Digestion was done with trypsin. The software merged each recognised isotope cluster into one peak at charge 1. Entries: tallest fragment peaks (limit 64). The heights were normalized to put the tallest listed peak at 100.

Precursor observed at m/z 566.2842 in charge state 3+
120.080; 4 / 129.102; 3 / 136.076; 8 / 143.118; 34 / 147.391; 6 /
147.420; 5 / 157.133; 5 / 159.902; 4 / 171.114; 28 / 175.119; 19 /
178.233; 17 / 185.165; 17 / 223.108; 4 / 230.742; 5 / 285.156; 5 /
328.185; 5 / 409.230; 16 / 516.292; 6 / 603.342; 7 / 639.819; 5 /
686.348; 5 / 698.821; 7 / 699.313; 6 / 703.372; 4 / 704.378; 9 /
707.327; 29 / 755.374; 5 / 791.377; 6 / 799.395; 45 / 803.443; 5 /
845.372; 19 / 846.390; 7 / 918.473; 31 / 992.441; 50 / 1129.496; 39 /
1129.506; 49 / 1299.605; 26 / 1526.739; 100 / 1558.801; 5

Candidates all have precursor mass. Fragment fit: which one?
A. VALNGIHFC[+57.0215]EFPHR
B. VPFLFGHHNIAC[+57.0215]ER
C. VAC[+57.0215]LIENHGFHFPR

Choice A, VALNGIHFC[+57.0215]EFPHR.

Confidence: 99%
Explained peaks: imm F (120.080) | a2 (143.118) | b2 (171.114) | y1 (175.119) | internal LNG (285.156) | y3 (409.230) | y11-NH3^2 (698.821) | y11^2 (707.327) | y13^2 (799.395) | y6 (845.372) | y7 (992.441) | y8 (1129.496) | y10 (1299.605) | y12 (1526.739)